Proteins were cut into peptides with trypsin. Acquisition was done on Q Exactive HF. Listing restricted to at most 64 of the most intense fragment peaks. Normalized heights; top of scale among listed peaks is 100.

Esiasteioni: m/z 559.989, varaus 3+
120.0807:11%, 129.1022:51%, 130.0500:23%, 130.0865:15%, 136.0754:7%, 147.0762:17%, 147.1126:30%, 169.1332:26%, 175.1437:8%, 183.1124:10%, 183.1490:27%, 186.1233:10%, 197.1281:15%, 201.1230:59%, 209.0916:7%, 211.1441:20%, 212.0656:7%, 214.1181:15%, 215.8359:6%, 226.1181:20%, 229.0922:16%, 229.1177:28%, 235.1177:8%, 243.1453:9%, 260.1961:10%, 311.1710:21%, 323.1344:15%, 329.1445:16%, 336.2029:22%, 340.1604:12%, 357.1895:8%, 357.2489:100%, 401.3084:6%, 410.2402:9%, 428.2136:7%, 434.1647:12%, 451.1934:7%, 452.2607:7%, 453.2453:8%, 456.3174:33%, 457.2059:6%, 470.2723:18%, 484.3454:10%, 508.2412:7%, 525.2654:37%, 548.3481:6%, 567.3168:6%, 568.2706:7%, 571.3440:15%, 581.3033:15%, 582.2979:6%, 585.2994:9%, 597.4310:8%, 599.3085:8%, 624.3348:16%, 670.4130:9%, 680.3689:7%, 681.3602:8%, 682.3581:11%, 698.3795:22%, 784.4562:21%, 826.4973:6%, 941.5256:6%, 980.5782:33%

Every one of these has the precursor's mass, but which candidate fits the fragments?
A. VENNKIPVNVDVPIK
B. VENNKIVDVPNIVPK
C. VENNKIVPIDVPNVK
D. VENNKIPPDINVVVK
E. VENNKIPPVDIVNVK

A, i.e. VENNKIPVNVDVPIK. Counting the matched b and y ions gives 12 for A, 7 for B, 7 for C, 6 for D and 6 for E.

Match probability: 99%
Fragment assignments:
y1-H2O: 129.1022
y1-NH3: 130.0865
y1: 147.1126
a2: 201.1230
b2: 229.1177
y2: 260.1961
internal-PVN: 311.1710
internal-NVD: 329.1445
internal-NNK: 357.1895
y3: 357.2489
internal-PVNV: 410.2402
internal-VNVD: 428.2136
y4: 456.3174
b4: 457.2059
internal-NNKI: 470.2723
internal-PVNVD: 525.2654
b5-NH3: 568.2706
y5: 571.3440
b5: 585.2994
internal-PVNVDV: 624.3348
y6: 670.4130
b6-H2O: 680.3689
b6-NH3: 681.3602
b6: 698.3795
y7: 784.4562
y9: 980.5782